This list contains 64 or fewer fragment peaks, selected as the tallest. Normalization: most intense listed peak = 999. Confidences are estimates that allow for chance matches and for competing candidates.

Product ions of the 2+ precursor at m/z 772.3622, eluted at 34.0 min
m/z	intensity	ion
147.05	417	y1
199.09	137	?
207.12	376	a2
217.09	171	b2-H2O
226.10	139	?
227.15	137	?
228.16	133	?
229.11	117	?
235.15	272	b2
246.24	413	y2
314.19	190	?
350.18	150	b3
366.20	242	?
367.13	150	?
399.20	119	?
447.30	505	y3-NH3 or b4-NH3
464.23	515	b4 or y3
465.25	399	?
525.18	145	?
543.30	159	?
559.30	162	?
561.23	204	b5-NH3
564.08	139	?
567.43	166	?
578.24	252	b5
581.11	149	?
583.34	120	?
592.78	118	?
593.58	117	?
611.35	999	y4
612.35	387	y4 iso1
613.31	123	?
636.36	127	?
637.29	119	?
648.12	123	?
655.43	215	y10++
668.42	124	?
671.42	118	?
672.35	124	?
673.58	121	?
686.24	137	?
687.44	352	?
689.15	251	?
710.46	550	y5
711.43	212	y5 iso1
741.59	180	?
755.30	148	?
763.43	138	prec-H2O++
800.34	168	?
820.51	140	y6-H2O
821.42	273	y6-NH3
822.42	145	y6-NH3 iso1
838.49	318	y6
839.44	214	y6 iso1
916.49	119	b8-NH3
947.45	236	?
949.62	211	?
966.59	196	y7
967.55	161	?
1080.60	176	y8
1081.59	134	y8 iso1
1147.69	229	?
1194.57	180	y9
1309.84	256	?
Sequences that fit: {"FSDNNQQVFW(+31.99)VK": 0.90}
Precursor mass error: -0.3 ppm; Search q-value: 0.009; Protein: Signal peptidase I (Ccel_2462, B8I626); Residues: 97-108; Neutral mass: 1542.710 Da; Residues the ladder does not order: F1-S2, F9-W10

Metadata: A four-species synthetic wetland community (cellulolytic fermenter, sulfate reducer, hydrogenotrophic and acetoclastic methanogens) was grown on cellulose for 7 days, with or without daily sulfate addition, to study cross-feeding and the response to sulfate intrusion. Experimental condition: organism: Ruminiclostridium cellulolyticum + Desulfovibrio vulgaris + Methanospirillum hungatei + Methanosaeta concilii; strain: H10 + Hildenborough + JF-1 + GP6; material: cells (quad-culture cell pellet); medium: modified VM medium with 10 g/L cellulose. Enzyme: trypsin. Precursors were fragmented using HCD; instrument: LTQ Orbitrap Elite. Fragment tolerance: 0.5 m/z.